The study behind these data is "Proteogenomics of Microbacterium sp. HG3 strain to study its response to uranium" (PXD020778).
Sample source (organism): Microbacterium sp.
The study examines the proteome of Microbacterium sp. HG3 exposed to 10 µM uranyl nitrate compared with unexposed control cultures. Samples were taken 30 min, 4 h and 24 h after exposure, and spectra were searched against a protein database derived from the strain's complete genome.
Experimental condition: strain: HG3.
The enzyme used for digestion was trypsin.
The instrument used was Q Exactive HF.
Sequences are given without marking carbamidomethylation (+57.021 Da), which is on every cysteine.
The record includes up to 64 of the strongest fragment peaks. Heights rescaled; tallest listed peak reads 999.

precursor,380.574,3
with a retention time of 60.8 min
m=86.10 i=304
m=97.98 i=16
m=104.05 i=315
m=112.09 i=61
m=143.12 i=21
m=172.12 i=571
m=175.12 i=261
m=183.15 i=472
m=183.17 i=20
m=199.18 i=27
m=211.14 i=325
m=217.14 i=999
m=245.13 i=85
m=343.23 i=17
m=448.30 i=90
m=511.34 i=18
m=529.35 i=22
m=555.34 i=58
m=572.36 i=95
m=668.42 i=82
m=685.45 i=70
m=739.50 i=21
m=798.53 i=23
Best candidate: MIPLIGALRR [0.99]
Modified residues: none
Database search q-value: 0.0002
Observed mass: 1138.700 Da
Order not fixed by the main ion series: M1-I2, G6-R9
Peak assignments: immonium L/I 86.10; immonium M 104.05; immonium R-NH3 112.09; y1+ 175.12; int. IP-CO 183.15; int. IP 211.14; a2+ 217.14; b2+ 245.13; y6++ 343.23; y8++ 448.30; y5-NH3+ 555.34; y5+ 572.36; y6-NH3+ 668.42; y6+ 685.45; y7+ 798.53